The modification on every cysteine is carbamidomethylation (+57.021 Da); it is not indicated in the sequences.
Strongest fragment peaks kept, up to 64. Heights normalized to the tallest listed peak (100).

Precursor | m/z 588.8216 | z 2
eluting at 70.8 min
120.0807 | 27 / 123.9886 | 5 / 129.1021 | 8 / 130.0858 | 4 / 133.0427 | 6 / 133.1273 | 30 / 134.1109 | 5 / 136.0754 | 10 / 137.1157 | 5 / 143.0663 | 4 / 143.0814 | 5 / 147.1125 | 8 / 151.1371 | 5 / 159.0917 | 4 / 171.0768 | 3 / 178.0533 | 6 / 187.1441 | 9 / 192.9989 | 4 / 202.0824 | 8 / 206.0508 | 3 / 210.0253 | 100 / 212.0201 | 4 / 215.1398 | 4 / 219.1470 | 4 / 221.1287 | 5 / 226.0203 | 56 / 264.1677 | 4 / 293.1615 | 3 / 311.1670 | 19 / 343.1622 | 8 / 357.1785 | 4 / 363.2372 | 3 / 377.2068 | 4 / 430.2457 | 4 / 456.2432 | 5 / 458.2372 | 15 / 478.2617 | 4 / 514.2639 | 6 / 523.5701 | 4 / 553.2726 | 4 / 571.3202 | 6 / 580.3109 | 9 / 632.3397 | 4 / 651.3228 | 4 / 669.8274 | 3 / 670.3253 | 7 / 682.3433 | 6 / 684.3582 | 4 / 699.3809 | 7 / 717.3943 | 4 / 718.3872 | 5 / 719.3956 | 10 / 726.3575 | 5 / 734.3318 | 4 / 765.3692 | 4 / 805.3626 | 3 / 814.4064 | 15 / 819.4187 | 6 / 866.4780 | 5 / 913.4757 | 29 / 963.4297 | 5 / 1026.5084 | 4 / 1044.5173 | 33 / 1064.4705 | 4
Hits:
1. K(+4.03)MVDQLFCK(+4.03) 0.99
Matched intensity: 43%
Backbone bonds with an ion: 8 of 8
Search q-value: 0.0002
Source protein: General transcription factor II-I (GTF2I, P78347)
Position in protein: 468-476
Species: Homo sapiens
Neutral mass: 1175.629 Da
Stretches of unproven order: none
Assignments:
120.0807  F immonium
133.0427  C(cam) immonium
133.1273  y1-H2O
134.1109  y1-NH3
151.1371  y1
264.1677  b2
311.1670  y2
343.1622  int VDQ
357.1785  int DQL
363.2372  b3
456.2432  int VDQL
458.2372  y3
478.2617  b4
571.3202  y4
580.3109  p-NH3^2
682.3433  y5-NH3
699.3809  y5
719.3956  b6
814.4064  y6
866.4780  b7
913.4757  y7
1026.5084  b8
1044.5173  y8

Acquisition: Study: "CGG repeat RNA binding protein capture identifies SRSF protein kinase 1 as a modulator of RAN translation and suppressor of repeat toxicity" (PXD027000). The biological source of the sample is Homo sapiens. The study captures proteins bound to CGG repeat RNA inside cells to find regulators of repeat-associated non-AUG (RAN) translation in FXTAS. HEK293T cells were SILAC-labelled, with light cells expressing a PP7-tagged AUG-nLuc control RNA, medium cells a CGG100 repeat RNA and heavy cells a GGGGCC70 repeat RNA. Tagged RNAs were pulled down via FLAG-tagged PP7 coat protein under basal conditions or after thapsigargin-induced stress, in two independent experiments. Protease used: trypsin. The mass spectrometer used was Orbitrap Fusion, with HCD as the fragmentation method.